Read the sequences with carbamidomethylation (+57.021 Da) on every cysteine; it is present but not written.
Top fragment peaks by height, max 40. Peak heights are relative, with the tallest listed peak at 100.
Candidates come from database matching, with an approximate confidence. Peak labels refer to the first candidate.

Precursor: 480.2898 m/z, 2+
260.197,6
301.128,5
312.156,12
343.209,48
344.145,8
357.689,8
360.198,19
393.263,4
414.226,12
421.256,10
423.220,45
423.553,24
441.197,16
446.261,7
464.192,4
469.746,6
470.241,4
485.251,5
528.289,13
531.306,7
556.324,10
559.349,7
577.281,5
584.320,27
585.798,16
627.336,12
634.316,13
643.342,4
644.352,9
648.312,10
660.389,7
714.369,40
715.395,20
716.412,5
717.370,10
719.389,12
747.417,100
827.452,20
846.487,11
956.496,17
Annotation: 260.197 is y2, 446.261 is y4, 559.349 is y5, 660.389 is y6, 747.417 is y7, 846.487 is y8
Possible peptides:
1) LVSTLGELK	90%
Mods: none | Error: -5.0 ppm | Backbone bonds with an ion: 6 of 8 | Protein: ABC1 domain protein (MXAN_0725, Q1DED0) | Stretches of unproven order: G6-E7, L8-K9
Likely also present: ATPDVEISFHPAR/3 at m/z 480.58, with 343.209 is y3, 627.336 is y5, 714.369 is y6, 827.452 is y7, 956.496 is y8

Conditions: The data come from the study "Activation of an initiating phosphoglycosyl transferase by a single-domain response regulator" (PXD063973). The biological source of the sample is Myxococcus xanthus DK 1622. Cleaved with trypsin. Mass spectrometer Orbitrap Exploris 480, fragmentation HCD.